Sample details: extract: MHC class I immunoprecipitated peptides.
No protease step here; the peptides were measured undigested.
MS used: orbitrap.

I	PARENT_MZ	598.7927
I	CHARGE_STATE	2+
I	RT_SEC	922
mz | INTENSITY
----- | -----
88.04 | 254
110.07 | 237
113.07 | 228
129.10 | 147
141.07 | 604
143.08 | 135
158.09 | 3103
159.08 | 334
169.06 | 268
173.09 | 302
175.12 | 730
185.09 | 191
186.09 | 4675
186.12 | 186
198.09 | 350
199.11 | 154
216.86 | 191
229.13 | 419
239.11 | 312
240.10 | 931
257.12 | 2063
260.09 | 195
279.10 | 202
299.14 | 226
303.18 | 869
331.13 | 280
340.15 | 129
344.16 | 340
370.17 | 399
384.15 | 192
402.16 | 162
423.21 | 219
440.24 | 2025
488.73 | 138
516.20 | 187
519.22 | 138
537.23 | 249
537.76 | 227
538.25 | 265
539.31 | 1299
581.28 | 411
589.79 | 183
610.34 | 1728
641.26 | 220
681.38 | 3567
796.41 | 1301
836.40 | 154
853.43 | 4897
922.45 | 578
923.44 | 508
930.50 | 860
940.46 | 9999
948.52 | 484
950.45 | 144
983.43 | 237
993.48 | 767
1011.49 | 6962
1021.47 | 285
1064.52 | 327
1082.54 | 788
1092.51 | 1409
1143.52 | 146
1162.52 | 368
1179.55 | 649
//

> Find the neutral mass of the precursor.
Evaluating 2 × (m/z − 1.00728) gives 1195.571 Da.

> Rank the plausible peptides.
NAASGDAAVHQR (confidence 0.99)

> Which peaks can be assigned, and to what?
* 88.04 = imm(D)
* 110.07 = imm(H)
* 141.07 = int(AS-H2O)
* 143.08 = int(AA)
* 158.09 = a2
* 159.08 = int(AS)
* 169.06 = b2-NH3
* 175.12 = y1
* 186.09 = b2
* 229.13 = a3
* 239.11 = b3-H2O
* 240.10 = b3-NH3
* 257.12 = b3
* 260.09 = int(SGD)
* 303.18 = y2
* 331.13 = int(ASGD)
* 344.16 = b4
* 384.15 = b5-NH3
* 423.21 = y3-NH3
* 440.24 = y3
* 516.20 = b6
* 539.31 = y4
* 589.79 = precursor-H2O 2+
* 610.34 = y5
* 641.26 = b8-NH3
* 681.38 = y6
* 796.41 = y7
* 836.40 = y8-NH3
* 853.43 = y8
* 922.45 = y9-H2O
* 940.46 = y9
* 993.48 = y10-H2O
* 1011.49 = y10
* 1064.52 = y11-H2O
* 1082.54 = y11